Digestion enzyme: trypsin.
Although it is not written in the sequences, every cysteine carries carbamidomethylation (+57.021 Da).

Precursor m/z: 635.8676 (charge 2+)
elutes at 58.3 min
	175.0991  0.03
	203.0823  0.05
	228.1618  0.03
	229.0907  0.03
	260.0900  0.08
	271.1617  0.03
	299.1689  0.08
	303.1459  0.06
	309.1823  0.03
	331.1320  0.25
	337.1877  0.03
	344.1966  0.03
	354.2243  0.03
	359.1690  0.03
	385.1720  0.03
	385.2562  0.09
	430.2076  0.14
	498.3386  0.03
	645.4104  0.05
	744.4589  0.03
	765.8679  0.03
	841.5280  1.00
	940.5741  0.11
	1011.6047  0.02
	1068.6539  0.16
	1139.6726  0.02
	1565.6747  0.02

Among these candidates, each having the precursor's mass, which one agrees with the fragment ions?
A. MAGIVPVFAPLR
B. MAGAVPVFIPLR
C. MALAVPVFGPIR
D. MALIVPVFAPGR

Answer: B

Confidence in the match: 99%
Fragment annotation:
mz,ion
203.0823,b2
299.1689,int(AGAV)
303.1459,a4
331.1320,b4
344.1966,int(PVF)
385.2562,y3
430.2076,b5
498.3386,y4
645.4104,y5
744.4589,y6
841.5280,y7
940.5741,y8
1011.6047,y9
1068.6539,y10
1139.6726,y11